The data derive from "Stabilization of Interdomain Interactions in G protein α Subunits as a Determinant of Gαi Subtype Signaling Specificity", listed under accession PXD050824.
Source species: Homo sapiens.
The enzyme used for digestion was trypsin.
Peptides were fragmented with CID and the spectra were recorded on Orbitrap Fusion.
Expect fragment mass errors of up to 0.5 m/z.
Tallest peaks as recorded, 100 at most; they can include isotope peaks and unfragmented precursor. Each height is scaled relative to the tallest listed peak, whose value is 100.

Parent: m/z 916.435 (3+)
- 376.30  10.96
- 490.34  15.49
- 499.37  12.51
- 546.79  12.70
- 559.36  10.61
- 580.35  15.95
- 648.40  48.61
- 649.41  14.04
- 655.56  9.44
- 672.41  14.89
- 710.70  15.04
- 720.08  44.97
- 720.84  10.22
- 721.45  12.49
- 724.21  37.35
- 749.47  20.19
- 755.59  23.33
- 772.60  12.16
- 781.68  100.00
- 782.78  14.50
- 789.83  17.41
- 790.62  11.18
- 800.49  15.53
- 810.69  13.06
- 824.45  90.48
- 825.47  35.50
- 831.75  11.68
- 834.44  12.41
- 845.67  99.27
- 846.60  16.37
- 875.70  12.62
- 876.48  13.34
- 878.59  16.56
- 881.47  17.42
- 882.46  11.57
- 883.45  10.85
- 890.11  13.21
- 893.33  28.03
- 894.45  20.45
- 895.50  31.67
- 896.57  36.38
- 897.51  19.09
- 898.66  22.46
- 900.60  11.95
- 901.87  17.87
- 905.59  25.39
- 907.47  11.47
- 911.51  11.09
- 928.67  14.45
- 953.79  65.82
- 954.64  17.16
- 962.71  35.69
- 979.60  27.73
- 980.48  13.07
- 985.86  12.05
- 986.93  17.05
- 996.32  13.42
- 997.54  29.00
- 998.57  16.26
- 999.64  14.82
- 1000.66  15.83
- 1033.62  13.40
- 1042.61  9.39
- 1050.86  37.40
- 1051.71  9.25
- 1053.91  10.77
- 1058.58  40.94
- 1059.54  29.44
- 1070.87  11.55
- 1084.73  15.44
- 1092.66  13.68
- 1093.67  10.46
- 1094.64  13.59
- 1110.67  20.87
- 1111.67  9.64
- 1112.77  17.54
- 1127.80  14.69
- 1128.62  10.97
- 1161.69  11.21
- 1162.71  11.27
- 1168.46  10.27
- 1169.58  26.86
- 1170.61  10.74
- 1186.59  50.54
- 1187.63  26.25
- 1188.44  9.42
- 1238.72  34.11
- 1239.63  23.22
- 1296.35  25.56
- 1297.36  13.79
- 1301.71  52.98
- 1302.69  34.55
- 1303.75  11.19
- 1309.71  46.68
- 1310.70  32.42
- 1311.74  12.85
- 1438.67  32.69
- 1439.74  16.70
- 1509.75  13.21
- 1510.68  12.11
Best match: (+229.16)-AMTDTFTLQAHDQFSPFSSSSGR
Assignment confidence: 99%
Modified residues: a TMT 6/10/11-plex tag on the N-terminus; Formula: C116[13C]4H180N31[15N]O40S; Monoisotopic mass: 2746.2860 Da; Matched intensity: 57%; Cleavages seen: 13 of 22; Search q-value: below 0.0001; Protein match: Methylcrotonoyl-CoA carboxylase subunit alpha, mitochondrial (MCCC1, Q96RQ3); Location: 521-543; Protein's organism: Homo sapiens; Neutral mass: 2746.283 Da; Order taken from the database: A1-D4, P16-F17, S18-R23
Peaks accounted for: y6 580.35 | b4 648.40 | b4 13C 649.41 | y13^2 720.08 | a5 721.45 | b11^2 724.21 | b5 749.47 | y14^2 755.59 | b12^2 781.68 | y8 824.45 | y8 13C 825.47 | b13^2 845.67 | b6 896.57 | b6 13C 897.51 | y9 911.51 | b15^2 962.71 | b7 997.54 | b7 13C 998.57 | y19^2 1050.86 | y10 1058.58 | y10 13C 1059.54 | b17^2 1084.73 | b8-H2O 1092.66 | b8-H2O 13C 1093.67 | b8 1110.67 | b8 13C 1111.67 | b19-H2O^2 1162.71 | y11 1186.59 | y11 13C 1187.63 | b9 1238.72 | b9 13C 1239.63 | y12 1301.71 | y12 13C 1302.69 | b10 1309.71 | b10 13C 1310.70 | y13 1438.67 | y13 13C 1439.74 | y14 1509.75 | y14 13C 1510.68